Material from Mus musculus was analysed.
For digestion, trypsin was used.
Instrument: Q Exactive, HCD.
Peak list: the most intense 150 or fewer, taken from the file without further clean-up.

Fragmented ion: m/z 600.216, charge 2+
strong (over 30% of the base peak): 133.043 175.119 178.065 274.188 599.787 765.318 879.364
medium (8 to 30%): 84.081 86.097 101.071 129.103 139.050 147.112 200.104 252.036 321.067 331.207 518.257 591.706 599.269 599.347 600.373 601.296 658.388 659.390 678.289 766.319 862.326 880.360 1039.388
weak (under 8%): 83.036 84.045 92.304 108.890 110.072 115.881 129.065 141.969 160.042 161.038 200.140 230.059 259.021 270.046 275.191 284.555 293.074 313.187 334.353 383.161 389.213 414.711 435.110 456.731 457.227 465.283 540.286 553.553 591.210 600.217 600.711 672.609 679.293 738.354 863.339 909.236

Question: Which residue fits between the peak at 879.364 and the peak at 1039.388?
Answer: They sit 160.024 apart, and that matches cysteine (C) with carbamidomethylation (residue mass 160.031).

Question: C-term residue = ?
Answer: R = arginine.

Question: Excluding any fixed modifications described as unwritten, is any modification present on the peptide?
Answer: Yes, the peptide bears carbamidomethylation on C1, carbamidomethylation on C2 and carbamidomethylation on C5.

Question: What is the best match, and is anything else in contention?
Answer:
1. C[+57.0215]C[+57.0215]NSC[+57.0215]EDVR (prob. 0.99)

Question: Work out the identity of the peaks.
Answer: {"84.045": "imm(E-H2O)", "133.043": "a1", "175.119": "y1", "274.188": "y2", "275.191": "y2+i", "293.074": "a2", "321.067": "b2", "383.161": "y6(2+)", "389.213": "y3", "435.110": "b3", "518.257": "y4", "591.210": "precursor-H2O(2+)", "591.706": "precursor-NH3(2+)", "600.217": "precursor(2+)", "678.289": "y5", "679.293": "y5+i", "765.318": "y6", "766.319": "y6+i", "862.326": "y7-NH3", "879.364": "y7", "880.360": "y7+i", "1039.388": "y8"}

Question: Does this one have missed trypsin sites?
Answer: No, none.

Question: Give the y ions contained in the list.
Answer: y1, y2, y3, y4, y5, y6, y7 and y8.